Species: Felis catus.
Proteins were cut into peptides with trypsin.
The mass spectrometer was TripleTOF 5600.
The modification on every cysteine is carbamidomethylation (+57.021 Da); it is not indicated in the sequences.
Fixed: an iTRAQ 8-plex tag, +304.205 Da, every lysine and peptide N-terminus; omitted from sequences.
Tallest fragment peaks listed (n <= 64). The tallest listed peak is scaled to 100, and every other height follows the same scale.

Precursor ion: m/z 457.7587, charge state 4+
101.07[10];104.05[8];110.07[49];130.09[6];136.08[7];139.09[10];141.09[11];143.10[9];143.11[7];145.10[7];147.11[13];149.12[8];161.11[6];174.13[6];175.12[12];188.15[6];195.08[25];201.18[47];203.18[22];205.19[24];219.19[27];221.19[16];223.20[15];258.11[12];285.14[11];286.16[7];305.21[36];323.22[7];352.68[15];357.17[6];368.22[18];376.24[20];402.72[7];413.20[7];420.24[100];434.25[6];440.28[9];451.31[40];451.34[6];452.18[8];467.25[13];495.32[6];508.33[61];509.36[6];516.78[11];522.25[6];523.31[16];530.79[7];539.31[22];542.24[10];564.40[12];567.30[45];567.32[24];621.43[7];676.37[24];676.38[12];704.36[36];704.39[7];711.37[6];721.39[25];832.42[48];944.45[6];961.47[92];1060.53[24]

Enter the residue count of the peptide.
The peptide is 10 residues long.

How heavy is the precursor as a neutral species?
Applying (m/z − 1.00728) × 4 yields 1827.006 Da.

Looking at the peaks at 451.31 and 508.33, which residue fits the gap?
The difference is 57.02, which corresponds to glycine (G), residue mass 57.02.

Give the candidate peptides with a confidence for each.
DFHQEVFLGK - 0.99

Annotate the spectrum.
420.24 is b1, 961.47 is b5, 508.33 is y2, 110.07 is imm. H, 832.42 is b4, 567.30 is b2, 451.31 is y1, 305.21 is tag ion, 704.36 is b3, 676.37 is a3, 1060.53 is b6, 539.31 is a2, 352.68 is b3²⁺, 285.14 is int. FH, 357.17 is int. QEV, 522.25 is b6-NH3²⁺

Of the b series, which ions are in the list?
b1, b2, b3, b4, b5 and b6.

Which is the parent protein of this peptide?
45 kDa calcium-binding protein (SDF4, A0ABI7Z9B6), residues 86 to 95.

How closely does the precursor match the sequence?
A theoretical m/z of 457.7608 puts the error at -4.6 ppm.